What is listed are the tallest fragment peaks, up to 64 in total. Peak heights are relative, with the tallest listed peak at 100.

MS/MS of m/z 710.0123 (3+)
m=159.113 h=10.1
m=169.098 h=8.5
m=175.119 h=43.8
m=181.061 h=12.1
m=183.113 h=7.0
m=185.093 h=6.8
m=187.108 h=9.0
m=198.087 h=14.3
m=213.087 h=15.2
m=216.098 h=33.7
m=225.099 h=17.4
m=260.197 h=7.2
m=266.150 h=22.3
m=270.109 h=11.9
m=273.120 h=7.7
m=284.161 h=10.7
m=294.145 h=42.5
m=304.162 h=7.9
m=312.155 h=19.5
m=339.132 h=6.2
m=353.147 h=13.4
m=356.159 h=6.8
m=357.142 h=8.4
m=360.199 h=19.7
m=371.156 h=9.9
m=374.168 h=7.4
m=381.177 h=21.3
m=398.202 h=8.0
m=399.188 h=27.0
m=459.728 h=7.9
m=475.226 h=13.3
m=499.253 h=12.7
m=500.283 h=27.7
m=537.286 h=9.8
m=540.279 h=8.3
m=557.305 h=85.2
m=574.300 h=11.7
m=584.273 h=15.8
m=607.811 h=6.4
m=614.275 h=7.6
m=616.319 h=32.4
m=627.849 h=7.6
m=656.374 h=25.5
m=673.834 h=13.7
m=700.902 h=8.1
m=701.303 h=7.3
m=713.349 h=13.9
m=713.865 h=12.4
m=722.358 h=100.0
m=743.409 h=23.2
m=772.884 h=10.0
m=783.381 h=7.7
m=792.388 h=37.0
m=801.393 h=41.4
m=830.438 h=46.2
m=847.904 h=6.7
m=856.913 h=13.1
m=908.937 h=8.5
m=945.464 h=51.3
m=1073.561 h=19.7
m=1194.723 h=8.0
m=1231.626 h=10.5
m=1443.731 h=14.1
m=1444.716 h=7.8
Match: [Gln->pyro-Glu]-QTVSQGTPDGTKDSSVGPVER
Match confidence: almost certain
Molecular formula: C87H142N26O36
Monoisotopic mass: 2127.0080 Da
Precursor error: +3.3 ppm
Cleavages seen: 17 of 20
Precursor neutral mass: 2127.015 Da
Residues whose order the peaks leave open: Q1-T2, G10-T11, P18-V19
Peak annotations: y14(2+) at 722.358, y5 at 557.305, y9 at 945.464, y8 at 830.438, y1 at 175.119, b3-18 at 294.145, y16(2+) at 801.393, y16-18(2+) at 792.388, internal SQ at 216.098, y12(2+) at 616.319, y4 at 500.283, b4 at 399.188, y6 at 656.374, y7 at 743.409, b4-18 at 381.177, y10 at 1073.561, b3 at 312.155, b6 at 584.273, b2 at 213.087, internal SQ-18 at 198.087, y14-18(2+) at 713.349, y13(2+) at 673.834, y17-17(2+) at 856.913, internal PDGTK at 499.253, internal PDG at 270.109, a3 at 284.161, y12 at 1231.626, internal VS-28 at 159.113, y15(2+) at 772.884, internal GTPD at 371.156, y10(2+) at 537.286, internal VS at 187.108, y18(2+) at 908.937, internal VS-18 at 169.098, y5-17 at 540.279, y2 at 304.162, internal SQG at 273.120, internal PDGTKD at 614.275, internal SQGT at 374.168, a2 at 185.093, y12-17(2+) at 607.811

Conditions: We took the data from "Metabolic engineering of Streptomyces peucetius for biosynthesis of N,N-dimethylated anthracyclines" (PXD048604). The sample is from Streptomyces peucetius subsp. caesius. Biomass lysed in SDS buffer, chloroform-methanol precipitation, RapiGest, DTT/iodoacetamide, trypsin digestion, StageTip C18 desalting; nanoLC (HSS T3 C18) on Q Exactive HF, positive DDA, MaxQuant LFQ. Protease: trypsin. Spectra were acquired by HCD fragmentation; the instrument was Q Exactive HF.